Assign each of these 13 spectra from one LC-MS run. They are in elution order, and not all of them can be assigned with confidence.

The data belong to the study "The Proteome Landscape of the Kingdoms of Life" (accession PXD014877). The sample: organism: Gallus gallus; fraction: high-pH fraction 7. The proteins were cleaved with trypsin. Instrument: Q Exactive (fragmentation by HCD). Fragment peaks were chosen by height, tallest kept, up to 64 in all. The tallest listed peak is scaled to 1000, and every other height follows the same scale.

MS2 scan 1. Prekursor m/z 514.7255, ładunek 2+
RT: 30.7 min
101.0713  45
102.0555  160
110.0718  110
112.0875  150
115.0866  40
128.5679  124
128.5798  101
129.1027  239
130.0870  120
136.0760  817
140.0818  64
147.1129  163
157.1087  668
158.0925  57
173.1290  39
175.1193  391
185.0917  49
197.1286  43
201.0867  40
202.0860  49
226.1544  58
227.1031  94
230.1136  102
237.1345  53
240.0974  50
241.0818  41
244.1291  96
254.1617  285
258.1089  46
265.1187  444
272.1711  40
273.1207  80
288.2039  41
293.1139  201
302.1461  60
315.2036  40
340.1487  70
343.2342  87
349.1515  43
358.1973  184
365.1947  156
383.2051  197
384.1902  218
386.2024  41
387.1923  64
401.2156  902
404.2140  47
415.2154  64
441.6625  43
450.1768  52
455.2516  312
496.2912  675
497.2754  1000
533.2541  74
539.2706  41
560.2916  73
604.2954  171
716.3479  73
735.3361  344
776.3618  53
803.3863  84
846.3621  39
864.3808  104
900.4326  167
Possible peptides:
#1 YEMAEQEK selected as M+1 (99%)
Modifications: none
Monoisotopic mass: 1026.4328 Da
Fragment assignments: 101.07: immonium Q | 102.06: immonium E | 129.10: y1-H2O | 130.09: y1-NH3 | 136.08: immonium Y | 147.11: y1 | 265.12: a2 | 293.11: b2 | 386.20: y3-H2O | 387.19: y3-NH3 | 404.21: y3 | 533.25: y4 | 604.30: y5 | 735.34: y6 | 846.36: y7-H2O | 864.38: y7

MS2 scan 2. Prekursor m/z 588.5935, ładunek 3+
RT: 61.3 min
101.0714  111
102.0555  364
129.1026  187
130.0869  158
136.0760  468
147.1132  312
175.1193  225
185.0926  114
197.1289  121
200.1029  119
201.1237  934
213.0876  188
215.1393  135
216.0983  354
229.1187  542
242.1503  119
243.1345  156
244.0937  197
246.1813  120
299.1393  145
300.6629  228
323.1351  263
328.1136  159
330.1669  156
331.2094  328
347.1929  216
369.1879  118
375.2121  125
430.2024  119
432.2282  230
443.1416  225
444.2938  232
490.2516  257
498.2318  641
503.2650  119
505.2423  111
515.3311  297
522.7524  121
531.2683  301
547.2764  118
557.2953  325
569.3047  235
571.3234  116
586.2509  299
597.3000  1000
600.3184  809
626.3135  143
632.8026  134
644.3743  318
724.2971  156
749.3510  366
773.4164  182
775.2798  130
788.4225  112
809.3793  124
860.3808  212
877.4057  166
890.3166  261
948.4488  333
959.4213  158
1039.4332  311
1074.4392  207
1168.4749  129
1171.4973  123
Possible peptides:
#1 SRN[Deamidated]ADDDDTEEALGVR (85%)
#2 another sequence or form (15%)
Modifications: deamidation on N3
Monoisotopic mass: 1762.7606 Da
Fragment assignments: 102.06: immonium E | 175.12: y1 | 331.21: y3 | 430.20: b4 | 444.29: y4 | 515.33: y5 | 644.37: y6 | 773.42: y7 | 775.28: b7 | 890.32: b8

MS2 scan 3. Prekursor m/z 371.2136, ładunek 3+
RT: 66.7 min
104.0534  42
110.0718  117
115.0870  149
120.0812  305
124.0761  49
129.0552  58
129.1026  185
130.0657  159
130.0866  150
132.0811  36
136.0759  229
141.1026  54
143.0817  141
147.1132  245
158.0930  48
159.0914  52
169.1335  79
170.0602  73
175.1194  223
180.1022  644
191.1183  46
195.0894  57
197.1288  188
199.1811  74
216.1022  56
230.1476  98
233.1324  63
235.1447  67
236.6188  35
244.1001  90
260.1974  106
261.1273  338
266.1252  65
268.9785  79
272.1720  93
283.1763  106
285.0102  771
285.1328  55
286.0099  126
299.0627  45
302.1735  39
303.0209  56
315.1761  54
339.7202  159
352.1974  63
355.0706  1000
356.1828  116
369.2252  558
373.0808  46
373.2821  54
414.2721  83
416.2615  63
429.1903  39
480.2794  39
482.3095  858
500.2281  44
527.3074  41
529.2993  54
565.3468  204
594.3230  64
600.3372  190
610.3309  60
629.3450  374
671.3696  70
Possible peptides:
#1 AGHYAAS[Dehydrated]VIIK (40%)
#2 another sequence or form (60%)
Fragment assignments: 110.07: immonium H | 129.10: y1-H2O | 130.09: y1-NH3 | 136.08: immonium Y | 147.11: y1 | 260.20: y2 | 266.13: b3 | 373.28: y3 | 429.19: b4 | 500.23: b5

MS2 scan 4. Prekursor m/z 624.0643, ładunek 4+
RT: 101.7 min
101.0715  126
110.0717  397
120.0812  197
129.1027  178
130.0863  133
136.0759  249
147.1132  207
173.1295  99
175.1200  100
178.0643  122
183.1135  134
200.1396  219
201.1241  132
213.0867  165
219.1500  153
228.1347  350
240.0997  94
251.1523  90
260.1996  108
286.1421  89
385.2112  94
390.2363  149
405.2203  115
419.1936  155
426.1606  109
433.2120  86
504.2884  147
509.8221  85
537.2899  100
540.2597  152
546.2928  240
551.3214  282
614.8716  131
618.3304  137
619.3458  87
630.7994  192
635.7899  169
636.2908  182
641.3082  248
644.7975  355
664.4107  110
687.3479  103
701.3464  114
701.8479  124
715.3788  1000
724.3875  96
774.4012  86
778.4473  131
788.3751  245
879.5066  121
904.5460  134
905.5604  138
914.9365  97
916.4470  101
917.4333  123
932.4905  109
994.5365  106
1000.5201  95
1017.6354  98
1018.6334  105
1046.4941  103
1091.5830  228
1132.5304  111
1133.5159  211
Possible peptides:
#1 C[Carbamidomethyl]QHLLSSHTSHLPDTNIYQLK selected as M+1 (99%)
Modifications: carbamidomethylation on C1
Monoisotopic mass: 2491.2278 Da
Fragment assignments: 101.07: immonium Q | 110.07: immonium H | 129.10: y1-H2O | 130.09: y1-NH3 | 136.08: immonium Y | 147.11: y1 | 260.20: y2 | 405.22: int IYQ | 426.16: b3 | 537.29: y9-H2O²⁺ | 546.29: y9²⁺ | 551.32: y4 | 635.79: b11-H2O²⁺ | 636.29: b11-NH3²⁺ | 644.80: b11²⁺ | 664.41: y5 | 701.35: b12²⁺ | 701.85: b12²⁺ isotope | 778.45: y6 | 879.51: y7 | 914.94: b16²⁺ | 994.54: y8 | 1046.49: b9-H2O | 1091.58: y9 | 1133.52: b10-H2O

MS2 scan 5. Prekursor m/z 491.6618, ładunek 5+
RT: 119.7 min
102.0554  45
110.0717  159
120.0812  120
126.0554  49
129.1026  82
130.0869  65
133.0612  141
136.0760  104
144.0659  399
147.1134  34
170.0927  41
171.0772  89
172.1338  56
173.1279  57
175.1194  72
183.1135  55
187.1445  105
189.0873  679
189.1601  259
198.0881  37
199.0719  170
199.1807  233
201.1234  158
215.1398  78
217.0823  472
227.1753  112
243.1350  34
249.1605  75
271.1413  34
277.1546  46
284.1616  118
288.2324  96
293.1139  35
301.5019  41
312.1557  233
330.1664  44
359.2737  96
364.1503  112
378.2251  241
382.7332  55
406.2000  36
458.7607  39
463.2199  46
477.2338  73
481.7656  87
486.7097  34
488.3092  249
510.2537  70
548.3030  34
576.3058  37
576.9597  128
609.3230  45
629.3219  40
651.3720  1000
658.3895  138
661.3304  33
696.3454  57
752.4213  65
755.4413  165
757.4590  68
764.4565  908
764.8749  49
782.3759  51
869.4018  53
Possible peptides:
#1 LLEVNGVSLHC[Carbamidomethyl]AEHHVAVEALR selected as M+1 (80%)
#2 another sequence or form (20%)
Fragment assignments: 102.06: immonium E | 110.07: immonium H | 175.12: y1 | 199.18: a2 | 227.18: b2 | 510.25: y13³⁺ | 576.96: y15³⁺ | 609.32: b6-NH3 | 658.39: y6 | 696.35: y12²⁺ | 757.46: y7 | 764.87: y13²⁺

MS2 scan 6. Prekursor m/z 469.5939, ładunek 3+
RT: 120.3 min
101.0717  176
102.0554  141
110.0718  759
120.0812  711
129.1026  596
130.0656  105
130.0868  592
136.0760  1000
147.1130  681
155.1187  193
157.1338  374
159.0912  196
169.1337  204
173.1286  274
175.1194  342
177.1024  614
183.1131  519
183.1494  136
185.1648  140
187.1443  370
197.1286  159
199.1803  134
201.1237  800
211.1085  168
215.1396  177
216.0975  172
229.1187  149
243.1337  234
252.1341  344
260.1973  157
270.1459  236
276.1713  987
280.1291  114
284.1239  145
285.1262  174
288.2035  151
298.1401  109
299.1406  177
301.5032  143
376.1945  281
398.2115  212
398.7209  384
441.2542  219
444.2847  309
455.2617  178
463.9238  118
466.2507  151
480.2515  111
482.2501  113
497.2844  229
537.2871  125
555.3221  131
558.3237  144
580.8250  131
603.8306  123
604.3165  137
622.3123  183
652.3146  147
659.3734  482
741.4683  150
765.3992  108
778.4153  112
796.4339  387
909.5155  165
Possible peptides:
#1 D[Dehydrated]LSSIIHTNPSLK (50%)
#2 DLS[Dehydrated]SIIHTNPSLK (35%)
The fragments leave the site open.
Fragment assignments for the first candidate: 110.07: immonium H | 129.10: y1-H2O | 130.09: y1-NH3 | 147.11: y1 | 183.11: a2 | 211.11: b2 | 260.20: y2 | 270.15: a3 | 280.13: b3-H2O | 298.14: b3 | 398.72: y7²⁺ | 444.28: y4 | 455.26: y8²⁺ | 463.92: p-NH3³⁺ | 480.25: b5-H2O | 482.25: b9²⁺ | 555.32: y10²⁺ | 558.32: y5 | 659.37: y6 | 778.42: y7-H2O | 796.43: y7 | 909.52: y8

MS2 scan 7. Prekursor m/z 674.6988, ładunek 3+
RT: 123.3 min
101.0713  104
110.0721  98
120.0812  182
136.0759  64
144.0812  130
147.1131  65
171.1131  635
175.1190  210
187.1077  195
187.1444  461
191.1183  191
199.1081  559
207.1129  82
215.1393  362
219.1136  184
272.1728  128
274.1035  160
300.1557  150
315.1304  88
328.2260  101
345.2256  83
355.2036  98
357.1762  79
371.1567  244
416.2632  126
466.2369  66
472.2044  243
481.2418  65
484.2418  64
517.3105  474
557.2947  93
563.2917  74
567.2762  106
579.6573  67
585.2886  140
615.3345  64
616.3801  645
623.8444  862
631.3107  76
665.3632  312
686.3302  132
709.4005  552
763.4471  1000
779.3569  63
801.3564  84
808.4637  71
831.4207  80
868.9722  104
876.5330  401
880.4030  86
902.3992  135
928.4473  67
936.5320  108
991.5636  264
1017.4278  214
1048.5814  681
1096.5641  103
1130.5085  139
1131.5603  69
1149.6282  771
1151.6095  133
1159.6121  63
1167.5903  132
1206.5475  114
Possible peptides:
#1 TLLLNEAVAC[Carbamidomethyl]GAVPGHTAVK selected as M+1 (85%)
#2 TLLLN[Deamidated]EAVAC[Carbamidomethyl]GAVPGHTAVK (5%)
The extra dalton could be deamidation or an isotope peak.
Modifications: carbamidomethylation on C10
Monoisotopic mass: 2020.0775 Da
Fragment assignments for the first candidate: 110.07: immonium H | 147.11: y1 | 187.14: a2 | 215.14: b2 | 328.23: b3 | 355.20: y7²⁺ | 709.40: y7 | 808.46: y8 | 936.53: y10 | 1096.56: y11 | 1167.59: y12

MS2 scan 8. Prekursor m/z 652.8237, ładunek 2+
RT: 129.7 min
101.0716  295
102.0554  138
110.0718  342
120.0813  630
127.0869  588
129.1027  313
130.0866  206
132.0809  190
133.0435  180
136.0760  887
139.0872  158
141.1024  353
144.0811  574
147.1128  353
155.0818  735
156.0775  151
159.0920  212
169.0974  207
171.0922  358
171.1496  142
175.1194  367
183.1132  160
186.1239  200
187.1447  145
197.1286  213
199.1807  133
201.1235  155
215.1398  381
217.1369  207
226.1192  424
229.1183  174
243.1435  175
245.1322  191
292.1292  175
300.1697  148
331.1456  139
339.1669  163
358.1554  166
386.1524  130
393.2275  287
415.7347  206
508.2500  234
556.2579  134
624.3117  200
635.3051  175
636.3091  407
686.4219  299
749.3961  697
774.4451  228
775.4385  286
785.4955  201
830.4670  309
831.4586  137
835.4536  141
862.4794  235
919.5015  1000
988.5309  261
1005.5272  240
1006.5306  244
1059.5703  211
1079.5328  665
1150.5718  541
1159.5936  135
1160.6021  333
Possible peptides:
#1 GPAC[Carbamidomethyl]GLLQDAFR (99%)
Modifications: carbamidomethylation on C4
Monoisotopic mass: 1303.6343 Da
Fragment assignments: 101.07: immonium Q | 120.08: immonium F | 127.09: a2 | 133.04: immonium C(cam) | 155.08: b2 | 175.12: y1 | 226.12: b3 | 331.15: int C[Carbamidomethyl]GL | 358.16: a4 | 386.15: b4 | 393.23: y3 | 508.25: y4 | 556.26: b6 | 624.31: y11²⁺ | 636.31: y5 | 749.40: y6 | 862.48: y7 | 919.50: y8 | 1079.53: y9 | 1150.57: y10

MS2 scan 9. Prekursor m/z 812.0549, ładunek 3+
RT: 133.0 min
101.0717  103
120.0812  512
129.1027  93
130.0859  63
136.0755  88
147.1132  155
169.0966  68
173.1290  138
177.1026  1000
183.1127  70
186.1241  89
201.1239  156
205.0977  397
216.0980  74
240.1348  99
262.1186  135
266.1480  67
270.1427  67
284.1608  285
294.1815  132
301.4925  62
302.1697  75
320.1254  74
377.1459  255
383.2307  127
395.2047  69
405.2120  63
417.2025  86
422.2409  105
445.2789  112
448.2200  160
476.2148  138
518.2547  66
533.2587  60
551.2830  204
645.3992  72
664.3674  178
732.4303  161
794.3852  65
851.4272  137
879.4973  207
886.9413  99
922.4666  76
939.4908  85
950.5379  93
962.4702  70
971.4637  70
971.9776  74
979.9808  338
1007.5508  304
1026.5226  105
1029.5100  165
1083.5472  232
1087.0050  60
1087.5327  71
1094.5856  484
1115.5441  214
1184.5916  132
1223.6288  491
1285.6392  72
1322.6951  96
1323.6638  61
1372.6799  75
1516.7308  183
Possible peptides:
#1 GFGDVGEAK[Carbamidomethyl]GSSTTGSQFLEQFK (75%)
#2 another sequence or form (25%)
Fragment assignments: 101.07: immonium Q | 120.08: immonium F | 129.10: y1-H2O | 130.09: y1-NH3 | 147.11: y1 | 177.10: a2 | 205.10: b2 | 216.10: int SQ | 262.12: b3 | 294.18: y2 | 320.13: int FGD | 377.15: b4 | 405.21: y3-NH3 | 422.24: y3 | 448.22: a5 | 476.21: b5 | 551.28: y4 | 664.37: y5 | 851.43: y15²⁺ | 886.94: y16²⁺ | 922.47: y7-NH3 | 939.49: y7 | 971.46: y18-NH3²⁺ | 979.98: y18²⁺ | 1026.52: y8 | 1029.51: y19²⁺ | 1083.55: y9 | 1115.54: y21²⁺ | 1184.59: y10 | 1285.64: y11 | 1372.68: y12 | 1516.73: y14

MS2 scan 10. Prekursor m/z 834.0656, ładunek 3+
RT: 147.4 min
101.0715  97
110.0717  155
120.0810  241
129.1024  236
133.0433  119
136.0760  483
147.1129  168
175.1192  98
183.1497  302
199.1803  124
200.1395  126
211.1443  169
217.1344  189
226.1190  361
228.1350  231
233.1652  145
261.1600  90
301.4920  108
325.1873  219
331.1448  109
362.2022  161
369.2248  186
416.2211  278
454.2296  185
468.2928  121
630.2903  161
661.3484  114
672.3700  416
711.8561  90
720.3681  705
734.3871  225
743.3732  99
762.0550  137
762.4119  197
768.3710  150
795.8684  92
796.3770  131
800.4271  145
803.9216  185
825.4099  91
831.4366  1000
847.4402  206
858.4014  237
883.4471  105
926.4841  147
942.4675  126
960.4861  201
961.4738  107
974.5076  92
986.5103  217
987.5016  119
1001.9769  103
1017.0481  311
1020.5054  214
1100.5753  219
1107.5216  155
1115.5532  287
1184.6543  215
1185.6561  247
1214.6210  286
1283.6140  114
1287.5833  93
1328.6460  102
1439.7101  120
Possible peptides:
#1 LGC[Carbamidomethyl]ADIINYSGNLM[Oxidation]EPPFQSQK selected as M+2 (80%)
#2 LGC[Carbamidomethyl]ADIIN[Deamidated]YSGNLM[Oxidation]EPPFQSQK selected as M+1 (10%)
The extra dalton could be deamidation or an isotope peak.
Fragment assignments for the first candidate: 101.07: immonium Q | 120.08: immonium F | 129.10: y1-H2O | 133.04: immonium C(cam) | 136.08: immonium Y | 147.11: y1 | 331.14: b3 | 362.20: y3 | 416.22: y7²⁺ | 630.29: b6 | 734.39: y6 | 743.37: b7 | 831.44: y7 | 942.47: y8-H2O | 960.49: y8 | 1107.52: b10

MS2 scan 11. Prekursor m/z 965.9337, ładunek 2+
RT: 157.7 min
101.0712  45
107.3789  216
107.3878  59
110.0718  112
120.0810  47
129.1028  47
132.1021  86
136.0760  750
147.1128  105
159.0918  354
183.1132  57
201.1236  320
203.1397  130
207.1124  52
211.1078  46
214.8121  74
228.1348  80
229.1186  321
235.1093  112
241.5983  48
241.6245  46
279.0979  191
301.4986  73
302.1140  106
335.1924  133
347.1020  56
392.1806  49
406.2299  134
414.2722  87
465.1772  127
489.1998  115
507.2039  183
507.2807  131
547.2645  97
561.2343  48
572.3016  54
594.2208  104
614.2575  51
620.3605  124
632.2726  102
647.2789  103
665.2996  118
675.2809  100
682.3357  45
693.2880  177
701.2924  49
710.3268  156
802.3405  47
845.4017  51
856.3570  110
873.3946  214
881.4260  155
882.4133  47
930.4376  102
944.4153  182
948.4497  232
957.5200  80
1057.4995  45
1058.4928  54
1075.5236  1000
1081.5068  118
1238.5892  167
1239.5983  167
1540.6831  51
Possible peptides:
#1 EVYDWYPPHNTYYAL (99%)
Modifications: none
Monoisotopic mass: 1929.8574 Da
Fragment assignments: 110.07: immonium H | 132.10: y1 | 136.08: immonium Y | 159.09: immonium W | 201.12: a2 | 203.14: y2 | 207.11: int YA-CO | 211.11: b2-H2O | 229.12: b2 | 235.11: int YA | 279.10: int YD | 302.11: int DW | 392.18: b3 | 465.18: int YDW | 489.20: b4-H2O | 507.20: b4 | 547.26: int PPHNT | 675.28: b5-H2O | 693.29: b5 | 710.33: int PPHNTY | 856.36: b6 | 881.43: y7 | 1057.50: y9-H2O | 1058.49: y9-NH3 | 1075.52: y9 | 1238.59: y10 | 1239.60: y10 isotope

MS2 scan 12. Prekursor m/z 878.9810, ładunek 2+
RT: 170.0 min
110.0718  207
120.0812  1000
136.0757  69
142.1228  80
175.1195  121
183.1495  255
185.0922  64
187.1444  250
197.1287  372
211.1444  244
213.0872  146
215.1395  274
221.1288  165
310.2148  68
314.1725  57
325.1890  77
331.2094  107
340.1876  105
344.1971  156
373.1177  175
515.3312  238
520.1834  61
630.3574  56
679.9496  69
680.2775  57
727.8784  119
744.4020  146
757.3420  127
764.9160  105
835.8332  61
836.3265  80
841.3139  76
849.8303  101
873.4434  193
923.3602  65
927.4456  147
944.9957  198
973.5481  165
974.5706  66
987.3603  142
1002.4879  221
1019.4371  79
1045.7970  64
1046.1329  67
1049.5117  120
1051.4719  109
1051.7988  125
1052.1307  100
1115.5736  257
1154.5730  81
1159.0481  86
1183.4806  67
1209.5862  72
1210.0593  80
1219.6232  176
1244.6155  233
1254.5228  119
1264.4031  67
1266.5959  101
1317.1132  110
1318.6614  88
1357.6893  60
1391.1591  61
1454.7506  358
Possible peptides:
#1 TLRDRGPYPADQVLR (75%)
#2 another sequence or form (25%)
Fragment assignments: 136.08: immonium Y | 175.12: y1 | 187.14: a2 | 197.13: b2-H2O | 215.14: b2 | 515.33: y4 | 630.36: y5

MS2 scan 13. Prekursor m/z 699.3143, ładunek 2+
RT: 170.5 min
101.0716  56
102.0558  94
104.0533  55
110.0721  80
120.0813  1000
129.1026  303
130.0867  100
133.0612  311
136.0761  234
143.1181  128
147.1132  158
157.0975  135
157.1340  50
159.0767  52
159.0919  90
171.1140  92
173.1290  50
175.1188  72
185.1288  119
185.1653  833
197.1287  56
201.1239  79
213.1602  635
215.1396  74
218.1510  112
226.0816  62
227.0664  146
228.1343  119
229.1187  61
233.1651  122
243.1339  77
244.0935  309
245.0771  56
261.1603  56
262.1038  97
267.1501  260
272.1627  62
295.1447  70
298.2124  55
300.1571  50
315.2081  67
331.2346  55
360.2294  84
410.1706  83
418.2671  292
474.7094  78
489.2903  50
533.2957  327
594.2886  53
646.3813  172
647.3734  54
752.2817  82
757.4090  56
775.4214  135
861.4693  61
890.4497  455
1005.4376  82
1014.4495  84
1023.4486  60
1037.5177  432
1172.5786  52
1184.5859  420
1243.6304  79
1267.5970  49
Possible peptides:
#1 SPSMSDFLTGLEN (75%)
#2 another sequence or form (25%)
Fragment assignments: 102.06: immonium E | 104.05: immonium M | 120.08: immonium F | 133.06: y1 | 157.10: a2 | 244.09: y2-H2O | 245.08: y2-NH3 | 262.10: y2 | 272.16: int LTG | 300.16: int GLE | 752.28: b7 | 1005.44: b10-H2O | 1023.45: b10